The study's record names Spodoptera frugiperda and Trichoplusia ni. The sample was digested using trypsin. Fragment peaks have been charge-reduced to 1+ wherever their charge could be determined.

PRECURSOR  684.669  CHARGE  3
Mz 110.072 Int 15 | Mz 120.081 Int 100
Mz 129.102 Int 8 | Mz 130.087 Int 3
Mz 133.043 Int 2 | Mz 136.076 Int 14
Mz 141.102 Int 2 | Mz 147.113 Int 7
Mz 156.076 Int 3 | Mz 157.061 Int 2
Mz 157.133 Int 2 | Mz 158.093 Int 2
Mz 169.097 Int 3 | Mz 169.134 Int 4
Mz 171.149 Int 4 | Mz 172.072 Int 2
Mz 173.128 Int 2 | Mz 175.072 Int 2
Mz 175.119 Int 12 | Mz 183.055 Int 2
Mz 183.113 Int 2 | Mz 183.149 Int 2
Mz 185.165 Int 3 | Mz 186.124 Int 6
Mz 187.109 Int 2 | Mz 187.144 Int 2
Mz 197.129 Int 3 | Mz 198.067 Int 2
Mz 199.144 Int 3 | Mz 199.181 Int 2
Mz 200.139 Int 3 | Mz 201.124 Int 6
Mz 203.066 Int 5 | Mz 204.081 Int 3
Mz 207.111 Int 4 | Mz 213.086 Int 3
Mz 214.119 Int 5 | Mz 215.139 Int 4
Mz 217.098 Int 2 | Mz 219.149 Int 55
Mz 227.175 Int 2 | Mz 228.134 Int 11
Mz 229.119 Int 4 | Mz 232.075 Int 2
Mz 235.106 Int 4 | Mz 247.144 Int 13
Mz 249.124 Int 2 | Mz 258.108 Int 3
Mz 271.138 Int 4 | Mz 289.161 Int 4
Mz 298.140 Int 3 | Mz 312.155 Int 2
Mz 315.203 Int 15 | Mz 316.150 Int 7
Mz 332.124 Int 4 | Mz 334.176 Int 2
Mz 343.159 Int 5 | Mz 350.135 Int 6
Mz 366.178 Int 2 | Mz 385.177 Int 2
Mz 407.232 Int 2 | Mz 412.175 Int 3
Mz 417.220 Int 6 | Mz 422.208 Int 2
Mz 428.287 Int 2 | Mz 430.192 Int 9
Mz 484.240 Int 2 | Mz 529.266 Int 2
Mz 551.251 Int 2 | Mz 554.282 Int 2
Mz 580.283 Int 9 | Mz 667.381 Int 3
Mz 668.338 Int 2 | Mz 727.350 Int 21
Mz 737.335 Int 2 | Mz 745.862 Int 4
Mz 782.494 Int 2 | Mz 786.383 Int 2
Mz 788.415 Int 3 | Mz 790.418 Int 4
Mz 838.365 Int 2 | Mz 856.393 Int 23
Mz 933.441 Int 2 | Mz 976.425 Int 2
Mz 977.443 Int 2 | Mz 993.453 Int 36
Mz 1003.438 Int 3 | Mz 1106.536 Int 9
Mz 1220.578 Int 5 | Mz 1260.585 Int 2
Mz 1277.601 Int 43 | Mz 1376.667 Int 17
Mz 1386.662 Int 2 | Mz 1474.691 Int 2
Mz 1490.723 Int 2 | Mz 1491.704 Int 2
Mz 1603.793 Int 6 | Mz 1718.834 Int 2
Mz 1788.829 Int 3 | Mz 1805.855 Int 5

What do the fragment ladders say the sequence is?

At charge 3+, a precursor m/z of 684.669 gives a neutral mass of 2050.985 Da.

For the y series, read from the C-terminus and start from water plus a proton (19.018):
y1 175.119: +156.101 = R
y2 289.161: +114.042 = N
y3 417.220: +128.059 = Q
y4 580.283: +163.063 = Y
y5 727.350: +147.067 = F
y6 856.393: +129.043 = E
y7 993.453: +137.060 = H
y8 1106.536: +113.083 = L/I
y9 1220.578: +114.042 = N
y10 1277.601: +57.023 = G
y11 1376.667: +99.066 = V
y12 1490.723: +114.056 = N
y13 1603.793: +113.070 = L/I
y14 1718.834: +115.041 = D
y15 1805.855: +87.021 = S
From the final y ion to the full peptide (MH+): 246.14 = perhaps F + V (order unknown)

b ions in order from the N-terminus, measured from a proton (1.007):
b2 247.144: +246.137 = perhaps F + V (order unknown)
b3 334.176: +87.032 = S

Putting the steps together: <gap 246.137>SDLNVGNLHEFYQNR. This is not a full sequence. Leu and Ile weigh the same, so both are written L.

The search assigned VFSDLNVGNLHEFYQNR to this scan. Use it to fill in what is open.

246.137 = VF (calculated 246.137)
Total: 2050.986 Da calculated, 2050.985 Da from the precursor.

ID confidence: confident
What each peak is: 175.119 (y1), 289.161 (y2), 417.220 (y3), 580.283 (y4), 727.350 (y5), 856.393 (y6), 993.453 (y7), 1106.536 (y8), 1220.578 (y9), 1277.601 (y10), 1376.667 (y11), 1490.723 (y12), 745.862 (y12++), 1603.793 (y13), 1718.834 (y14), 1805.855 (y15), 247.144 (b2), 334.176 (b3), 158.093 (y1-NH3), 976.425 (y7-NH3), 1260.585 (y10-NH3), 1788.829 (y15-NH3), 219.149 (a2), 172.072 (int(GN)), 175.072 (int(SD-CO)), 186.124 (int(NV-CO)), 200.139 (int(LN-CO)), 201.124 (int(DL-CO)), 203.066 (int(SD)), 207.111 (int(FS-CO)), 214.119 (int(NV)), 217.098 (int(FS-H2O)), 228.134 (int(LN)), 229.119 (int(DL)), 235.106 (int(FS)), 271.138 (int(NVG)), 298.140 (int(SDL-H2O)), 316.150 (int(SDL)), 332.124 (int(FSD-H2O)), 343.159 (int(DLN)), 350.135 (int(FSD)), 430.192 (int(SDLN)), 110.072 (immonium H), 120.081 (immonium F), 136.076 (immonium Y)